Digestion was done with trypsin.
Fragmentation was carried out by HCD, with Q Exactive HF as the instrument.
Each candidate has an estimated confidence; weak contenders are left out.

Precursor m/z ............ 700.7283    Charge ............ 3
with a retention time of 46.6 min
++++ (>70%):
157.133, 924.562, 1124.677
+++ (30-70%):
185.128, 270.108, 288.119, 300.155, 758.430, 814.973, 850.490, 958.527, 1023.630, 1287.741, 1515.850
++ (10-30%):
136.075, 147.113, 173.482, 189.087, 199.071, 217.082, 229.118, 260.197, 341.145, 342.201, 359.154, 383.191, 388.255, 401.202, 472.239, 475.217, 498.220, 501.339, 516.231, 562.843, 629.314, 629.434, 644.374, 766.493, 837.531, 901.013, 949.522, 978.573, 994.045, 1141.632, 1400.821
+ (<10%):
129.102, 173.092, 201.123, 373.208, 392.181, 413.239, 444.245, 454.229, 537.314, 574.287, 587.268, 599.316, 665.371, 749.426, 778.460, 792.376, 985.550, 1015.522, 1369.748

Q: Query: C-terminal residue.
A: Lysine, i.e. K.

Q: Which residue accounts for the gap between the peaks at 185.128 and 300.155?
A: The gap amounts to 115.027; the matching residue is aspartate (D) at residue mass 115.027.

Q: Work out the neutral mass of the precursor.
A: By the relation M = (m/z − 1.00728) × 3, M is 2099.163 Da.

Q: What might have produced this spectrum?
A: LADTAIDLYTVSAHKIGALK
Reliability: very strong, 99%

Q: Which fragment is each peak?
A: 129.102 y_1-H2O; 136.075 immonium Y; 147.113 y_1; 157.133 a_2; 173.092 int(TA); 185.128 b_2; 189.087 int(DT-CO); 199.071 int(DT-H2O); 201.123 int(TV); 217.082 int(DT); 229.118 int(ID); 260.197 y_2; 270.108 int(ADT-H2O); 288.119 int(ADT); 300.155 b_3; 342.201 int(IDL); 359.154 int(ADTA); 373.208 a_4; 383.191 b_4-H2O; 388.255 y_4; 392.181 int(DLY); 401.202 b_4; 413.239 int(AIDL); 444.245 a_5; 454.229 b_5-H2O; 472.239 b_5; 501.339 y_5; 562.843 y_11++; 629.434 y_6; 644.374 y_12++; 749.426 y_14-H2O++; 758.430 y_14++; 766.493 y_7; 814.973 y_15++; 837.531 y_8; 850.490 y_16++; 901.013 y_17++; 924.562 y_9; 949.522 y_18-H2O++; 958.527 y_18++; 994.045 y_19++; 1023.630 y_10; 1124.677 y_11; 1287.741 y_12; 1400.821 y_13; 1515.850 y_14

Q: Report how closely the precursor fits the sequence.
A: Calc. m/z 700.7282, error +0.2 ppm.

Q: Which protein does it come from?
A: cysteine desulfurase (K1I37_09000, T0BT78), residues 190 to 209.

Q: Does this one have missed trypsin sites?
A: 1, C-terminal to K15.

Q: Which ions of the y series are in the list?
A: y1, y2, y4, y5, y6, y7, y8, y9, y10, y11, y12, y13, y14, y15, y16, y17, y18 and y19.